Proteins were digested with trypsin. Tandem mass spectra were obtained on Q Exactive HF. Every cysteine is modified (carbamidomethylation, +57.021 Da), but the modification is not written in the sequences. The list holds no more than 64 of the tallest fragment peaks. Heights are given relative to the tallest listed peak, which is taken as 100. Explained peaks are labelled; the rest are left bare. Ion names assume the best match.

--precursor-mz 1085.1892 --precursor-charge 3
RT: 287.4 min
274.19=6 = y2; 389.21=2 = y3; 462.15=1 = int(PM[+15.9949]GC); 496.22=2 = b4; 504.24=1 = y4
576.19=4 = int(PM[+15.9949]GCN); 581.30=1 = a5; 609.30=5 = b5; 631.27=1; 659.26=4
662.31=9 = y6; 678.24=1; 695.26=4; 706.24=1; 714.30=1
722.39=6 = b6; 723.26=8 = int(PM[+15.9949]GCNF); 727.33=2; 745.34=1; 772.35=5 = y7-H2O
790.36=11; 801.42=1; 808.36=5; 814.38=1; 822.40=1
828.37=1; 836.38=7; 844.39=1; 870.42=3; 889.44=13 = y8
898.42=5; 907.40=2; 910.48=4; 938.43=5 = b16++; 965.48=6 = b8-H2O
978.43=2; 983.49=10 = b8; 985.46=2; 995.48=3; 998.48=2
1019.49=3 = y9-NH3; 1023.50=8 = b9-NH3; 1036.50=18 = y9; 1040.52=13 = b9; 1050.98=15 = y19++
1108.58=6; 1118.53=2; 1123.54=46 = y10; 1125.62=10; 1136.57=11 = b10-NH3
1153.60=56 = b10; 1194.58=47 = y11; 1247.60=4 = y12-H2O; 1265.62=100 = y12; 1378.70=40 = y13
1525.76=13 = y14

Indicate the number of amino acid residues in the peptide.
29 residues long.

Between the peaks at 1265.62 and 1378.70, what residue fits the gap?
That is a gap of 113.08, so it matches leucine or isoleucine (L/I) (residue mass 113.08).

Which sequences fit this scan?
DKHDILNFGIPM[+15.9949]GCNFIAASFVQSADDVR (very strong)

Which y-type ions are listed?
y2, y3, y4, y6, y8, y9, y10, y11, y12, y13, y14 and y19.

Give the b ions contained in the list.
b4, b5, b6, b8, b9, b10 and b16.